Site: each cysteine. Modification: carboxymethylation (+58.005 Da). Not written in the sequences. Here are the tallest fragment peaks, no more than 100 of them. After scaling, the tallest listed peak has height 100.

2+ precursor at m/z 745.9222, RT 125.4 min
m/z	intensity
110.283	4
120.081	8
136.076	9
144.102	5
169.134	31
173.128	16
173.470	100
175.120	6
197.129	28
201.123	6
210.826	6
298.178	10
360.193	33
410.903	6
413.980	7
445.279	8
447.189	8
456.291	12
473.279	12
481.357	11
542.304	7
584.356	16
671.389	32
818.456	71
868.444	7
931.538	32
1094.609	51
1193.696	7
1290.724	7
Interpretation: SLPVYIFSGAPLAR
ID confidence: 99%
Modified residues: none | Calculated mass: 1489.8293 Da | Intensity explained: 70% | Bond coverage: 9 of 13 | Source protein: SLIT and NTRK-like protein 4 (SLITRK4, Q8IW52) | Location: 487-500
Ion assignments:
- 120.08: immonium F
- 136.08: immonium Y
- 169.13: int PV-CO
- 173.13: a2
- 175.12: y1
- 197.13: int PV
- 201.12: b2
- 298.18: b3
- 360.19: int PVY
- 456.29: y4
- 473.28: int LPVY
- 542.30: b5-H2O
- 584.36: y6
- 671.39: y7
- 818.46: y8
- 931.54: y9
- 1094.61: y10
- 1290.72: y12

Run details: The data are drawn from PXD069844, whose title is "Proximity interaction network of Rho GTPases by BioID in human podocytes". The sample was sourced from Homo sapiens. BioID proximity labelling in immortalized human podocytes with BirA-tagged RhoA, Rac1 and Cdc42 baits. Baits cover wild-type, nucleotide-free and constitutively active forms to map interactors of each nucleotide state. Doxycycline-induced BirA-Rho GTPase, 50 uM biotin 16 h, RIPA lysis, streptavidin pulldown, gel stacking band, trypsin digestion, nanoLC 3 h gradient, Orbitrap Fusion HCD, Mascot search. Recorded for this sample: material: immortalized podocytes, streptavidin pulldown. Digest: trypsin. Instrument: Orbitrap Fusion.